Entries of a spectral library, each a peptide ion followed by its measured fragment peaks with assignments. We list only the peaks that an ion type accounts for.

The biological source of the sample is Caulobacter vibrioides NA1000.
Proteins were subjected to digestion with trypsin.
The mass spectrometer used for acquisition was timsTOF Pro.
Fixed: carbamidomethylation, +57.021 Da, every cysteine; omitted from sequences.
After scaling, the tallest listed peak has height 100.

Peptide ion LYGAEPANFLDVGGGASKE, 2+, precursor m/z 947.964
249.158 (21%) <a2>
276.151 (18%) <y2>
334.175 (14%) <b3>
363.188 (22%) <y3>
405.212 (11%) <b4>
417.193 (13%) <y4-NH3>
534.254 (100%) <b5>
605.294 (59%) <y7>
681.341 (23%) <y14^2>
702.357 (18%) <b7>
704.350 (15%) <y8>
809.889 (11%) <y17^2>
819.398 (25%) <y9>
865.917 (13%) <b18-NH3^2>
932.457 (22%) <y10>
1079.533 (25%) <y11>
1361.658 (61%) <y14>
Chance of being right: 99%